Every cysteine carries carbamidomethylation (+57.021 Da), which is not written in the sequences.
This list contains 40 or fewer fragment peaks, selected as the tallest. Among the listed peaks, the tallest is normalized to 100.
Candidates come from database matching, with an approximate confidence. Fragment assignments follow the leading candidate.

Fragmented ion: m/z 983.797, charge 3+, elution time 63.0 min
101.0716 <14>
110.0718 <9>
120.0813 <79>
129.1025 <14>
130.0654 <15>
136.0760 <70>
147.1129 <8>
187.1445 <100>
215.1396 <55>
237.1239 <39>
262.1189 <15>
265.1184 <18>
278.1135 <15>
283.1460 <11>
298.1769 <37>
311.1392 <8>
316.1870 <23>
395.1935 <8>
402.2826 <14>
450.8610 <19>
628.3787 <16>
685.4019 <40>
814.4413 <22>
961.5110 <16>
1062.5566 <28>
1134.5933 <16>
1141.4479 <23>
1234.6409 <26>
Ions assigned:
  187.14 a2+
  120.08 Imm-F
  136.08 Imm-Y
  215.14 b2+
  685.40 y6+
  237.12 int. TY-CO
  298.18 b3-H2O+
  1062.56 y9+
  1234.64 y11+
  316.19 b3+
  814.44 y7+
  265.12 int. TY
  628.38 y5+
  961.51 y8+
  262.12 int. FN
  278.11 int. NY
  129.10 y1-H2O+
  402.28 y3+
  101.07 Imm-Q
  283.15 int. YF-CO
  147.11 y1+
  311.14 int. YF
Proposed peptides:
#1 TLTYFNYDYSGDFQTATFEGPEVRK (high, 90%)
Calculated monoisotopic mass: 2948.3505 Da
Explained intensity: 88%
From protein: Collagen alpha-1(XIV) chain (COL14A1, A0A9L0RD15)
Residues: 1327-1351
Protein's organism: Equus caballus
Neutral mass: 2948.369 Da
Residues whose order the peaks leave open: T1-L2, Y4-Q14, T15-A16, P21-E22, V23-R24

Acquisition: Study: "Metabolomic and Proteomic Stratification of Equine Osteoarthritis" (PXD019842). Species of origin: Equus caballus. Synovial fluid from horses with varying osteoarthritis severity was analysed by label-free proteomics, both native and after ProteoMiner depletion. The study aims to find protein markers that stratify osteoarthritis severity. The sample: material: synovial fluid; extract: ProteoMiner depleted. The digesting enzyme was trypsin. Spectrometer: Q Exactive.